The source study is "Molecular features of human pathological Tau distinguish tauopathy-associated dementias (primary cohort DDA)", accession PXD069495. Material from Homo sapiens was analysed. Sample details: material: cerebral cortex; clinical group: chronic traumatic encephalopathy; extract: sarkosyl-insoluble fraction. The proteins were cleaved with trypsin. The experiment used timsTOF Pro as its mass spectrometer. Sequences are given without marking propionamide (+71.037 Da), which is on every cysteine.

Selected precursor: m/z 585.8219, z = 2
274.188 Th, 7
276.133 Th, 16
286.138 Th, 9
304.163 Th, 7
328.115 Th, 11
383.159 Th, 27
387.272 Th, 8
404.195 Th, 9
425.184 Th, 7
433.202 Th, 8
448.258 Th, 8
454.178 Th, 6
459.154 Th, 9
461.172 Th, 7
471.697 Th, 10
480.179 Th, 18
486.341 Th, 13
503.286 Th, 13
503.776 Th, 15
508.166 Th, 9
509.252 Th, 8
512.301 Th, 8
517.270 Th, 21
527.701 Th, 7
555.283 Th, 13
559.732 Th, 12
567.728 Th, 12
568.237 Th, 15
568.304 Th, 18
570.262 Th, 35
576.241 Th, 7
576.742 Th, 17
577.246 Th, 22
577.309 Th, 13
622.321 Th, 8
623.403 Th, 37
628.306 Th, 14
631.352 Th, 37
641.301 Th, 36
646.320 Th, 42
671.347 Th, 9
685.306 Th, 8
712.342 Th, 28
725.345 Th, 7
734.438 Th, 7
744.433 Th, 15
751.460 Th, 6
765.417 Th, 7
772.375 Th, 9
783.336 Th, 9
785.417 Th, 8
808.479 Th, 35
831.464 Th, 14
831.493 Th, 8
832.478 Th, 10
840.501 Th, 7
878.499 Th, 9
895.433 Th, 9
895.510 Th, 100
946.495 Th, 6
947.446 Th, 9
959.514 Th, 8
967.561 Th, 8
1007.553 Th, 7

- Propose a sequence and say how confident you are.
  FQSGQHVIVR
Est. probability: 0.99
Competing matches: nothing close

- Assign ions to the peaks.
  895.510 is y8, 623.403 is y5, 808.479 is y7, 276.133 is b2, 503.776 is y9-NH3++, 577.309 is parent-NH3++, 486.341 is y4, 503.286 is y9-H2O++, 387.272 is y3, 448.258 is y8++, 685.306 is b6, 734.438 is y6-NH3, 274.188 is y2, 751.460 is y6

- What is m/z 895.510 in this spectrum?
  m/z 895.510 is y8: the last 8 residues (SGQHVIVR), charge 1+.

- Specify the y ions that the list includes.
  y2, y3, y4, y5, y6, y7 and y8.

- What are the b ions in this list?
  b2 and b6.